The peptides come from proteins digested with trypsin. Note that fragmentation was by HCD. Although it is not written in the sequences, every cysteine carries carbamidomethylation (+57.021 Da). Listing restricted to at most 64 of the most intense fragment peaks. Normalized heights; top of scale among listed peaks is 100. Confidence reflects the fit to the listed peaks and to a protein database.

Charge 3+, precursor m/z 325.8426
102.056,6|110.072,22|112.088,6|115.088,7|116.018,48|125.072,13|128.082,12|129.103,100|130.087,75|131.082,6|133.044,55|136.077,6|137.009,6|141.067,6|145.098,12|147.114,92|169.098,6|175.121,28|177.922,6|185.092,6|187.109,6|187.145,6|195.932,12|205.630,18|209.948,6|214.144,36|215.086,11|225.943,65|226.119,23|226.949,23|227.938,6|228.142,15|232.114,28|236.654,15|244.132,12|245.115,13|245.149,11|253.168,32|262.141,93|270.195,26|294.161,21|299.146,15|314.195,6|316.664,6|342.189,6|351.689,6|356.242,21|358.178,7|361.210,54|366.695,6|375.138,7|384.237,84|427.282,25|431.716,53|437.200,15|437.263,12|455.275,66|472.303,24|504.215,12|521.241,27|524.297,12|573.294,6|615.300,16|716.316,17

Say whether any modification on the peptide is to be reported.
No, nothing to report.

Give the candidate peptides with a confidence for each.
IRNACVDK
Confidence: very strong

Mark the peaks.
129.103 (y1-H2O), 262.141 (y2), 147.114 (y1), 384.237 (b3), 130.087 (y1-NH3), 455.275 (b4), 133.044 (immonium C(cam)), 361.210 (y3), 431.716 (y7^2+), 253.168 (b2-NH3), 521.241 (y4), 270.195 (b2), 427.282 (a4), 356.242 (a3), 228.142 (b4^2+), 245.115 (y2-NH3), 504.215 (y4-NH3), 244.132 (y2-H2O), 437.263 (b4-H2O), 375.138 (internal-CVD), 112.088 (immonium R-NH3), 342.189 (internal-RNA)

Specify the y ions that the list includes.
y1, y2, y3, y4 and y7.

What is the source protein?
Xanthine dehydrogenase/oxidase (XDH, P47989), residues 1306 to 1313.

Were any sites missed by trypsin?
1, located after R2.